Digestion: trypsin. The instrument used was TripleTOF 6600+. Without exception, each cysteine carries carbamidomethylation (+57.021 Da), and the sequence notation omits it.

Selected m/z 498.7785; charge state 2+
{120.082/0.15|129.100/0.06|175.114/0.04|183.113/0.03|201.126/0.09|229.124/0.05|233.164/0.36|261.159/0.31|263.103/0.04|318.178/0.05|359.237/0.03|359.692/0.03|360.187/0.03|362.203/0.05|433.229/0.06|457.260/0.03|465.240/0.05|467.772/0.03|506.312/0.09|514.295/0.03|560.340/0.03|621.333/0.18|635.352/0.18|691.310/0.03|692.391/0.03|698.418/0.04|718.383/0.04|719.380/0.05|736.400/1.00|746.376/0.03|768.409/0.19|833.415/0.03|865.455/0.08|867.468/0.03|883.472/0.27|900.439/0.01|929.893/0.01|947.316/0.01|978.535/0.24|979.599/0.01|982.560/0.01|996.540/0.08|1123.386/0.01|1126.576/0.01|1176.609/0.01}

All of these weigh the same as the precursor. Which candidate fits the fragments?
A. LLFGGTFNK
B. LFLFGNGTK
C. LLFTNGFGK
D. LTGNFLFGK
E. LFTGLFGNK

Select E (LFTGLFGNK).

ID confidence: almost certain
Peak assignments: 120.08 [immonium F], 129.10 [y1-H2O+], 233.16 [a2+], 261.16 [b2+], 318.18 [y3+], 359.69 [y7-H2O++], 360.19 [y7-NH3++], 362.20 [b3+], 433.23 [y8-H2O++], 465.24 [y4+], 514.30 [b5-H2O+], 635.35 [y6+], 718.38 [b7-H2O+], 719.38 [y7-NH3+], 736.40 [b7+], 833.42 [b8-NH3+], 865.46 [y8-H2O+], 883.47 [y8+]